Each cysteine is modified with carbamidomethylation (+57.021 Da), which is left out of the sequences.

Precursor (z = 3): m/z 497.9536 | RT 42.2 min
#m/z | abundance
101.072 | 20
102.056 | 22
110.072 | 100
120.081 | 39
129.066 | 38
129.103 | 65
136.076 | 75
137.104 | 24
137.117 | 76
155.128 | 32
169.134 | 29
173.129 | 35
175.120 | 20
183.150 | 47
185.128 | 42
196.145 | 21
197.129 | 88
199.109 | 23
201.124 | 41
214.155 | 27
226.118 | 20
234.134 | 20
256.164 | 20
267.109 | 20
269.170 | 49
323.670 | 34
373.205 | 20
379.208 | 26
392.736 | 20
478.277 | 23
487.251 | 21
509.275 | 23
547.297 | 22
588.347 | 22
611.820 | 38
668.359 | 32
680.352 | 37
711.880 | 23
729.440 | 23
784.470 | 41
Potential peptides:
* QIGVEHVVVYVNK[Label:13C(6)15N(2)] (30%)
Observed mass: 1490.839 Da
Peaks accounted for:
mz,ion
110.072,imm H
137.117,y1-H2O
136.076,imm Y
269.170,y2
323.670,b6-H2O 2+
155.128,y1
214.155,a2
729.440,y6
509.275,b5-H2O
588.347,y10-H2O 2+
102.056,imm E
101.072,a1
373.205,b7-H2O 2+

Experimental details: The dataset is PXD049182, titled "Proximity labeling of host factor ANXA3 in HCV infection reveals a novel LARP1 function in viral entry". The study looks for host proteins near annexin A3 (ANXA3) in hepatitis C virus-infected hepatoma cells, using BioID2 proximity labeling with SILAC quantification. ANXA3-BioID2 or BioID2-only cells, HCV-infected or uninfected, were biotin-labeled. Experimental condition: organism: Homo sapiens; hepatitis C virus; strain: Huh7.5; material: cell lysate streptavidin pull-down; extract: biotinylated proteins, streptavidin enrichment, in-gel trypsin digest. Proteins were digested with trypsin. Fragment spectra were generated by HCD and measured on Q Exactive.